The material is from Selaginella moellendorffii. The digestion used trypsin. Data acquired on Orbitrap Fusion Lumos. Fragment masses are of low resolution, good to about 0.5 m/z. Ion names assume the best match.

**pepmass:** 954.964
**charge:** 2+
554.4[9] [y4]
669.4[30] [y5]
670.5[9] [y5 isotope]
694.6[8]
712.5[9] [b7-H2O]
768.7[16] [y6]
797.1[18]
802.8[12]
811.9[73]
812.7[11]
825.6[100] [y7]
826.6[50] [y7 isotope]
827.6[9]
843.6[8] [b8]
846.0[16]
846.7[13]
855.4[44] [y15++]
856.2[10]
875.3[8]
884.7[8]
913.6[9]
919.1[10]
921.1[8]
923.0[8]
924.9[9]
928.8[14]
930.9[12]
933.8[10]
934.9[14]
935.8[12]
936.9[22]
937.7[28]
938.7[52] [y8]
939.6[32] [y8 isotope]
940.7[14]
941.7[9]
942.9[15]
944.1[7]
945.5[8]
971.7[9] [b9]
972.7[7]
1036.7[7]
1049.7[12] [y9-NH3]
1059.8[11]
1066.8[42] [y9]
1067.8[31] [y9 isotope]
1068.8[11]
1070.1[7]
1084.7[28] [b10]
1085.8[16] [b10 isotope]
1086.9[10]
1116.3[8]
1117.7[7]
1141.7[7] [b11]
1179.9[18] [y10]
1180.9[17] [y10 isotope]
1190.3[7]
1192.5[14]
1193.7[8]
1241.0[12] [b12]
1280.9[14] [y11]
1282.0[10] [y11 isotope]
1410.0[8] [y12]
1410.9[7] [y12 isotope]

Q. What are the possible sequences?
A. ISSPDETLQIGVDESYR 99%

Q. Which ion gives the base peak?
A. The ion y7 accounts for m/z 825.6: the last 7 residues (GVDESYR), charge 1+.

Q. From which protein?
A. Beta-hexosaminidase (SELMODRAFT_445016, D8SEX9), residues 104 to 120; number of other genes with the same peptide: 1.

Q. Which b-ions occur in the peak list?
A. b8, b9, b10, b11 and b12.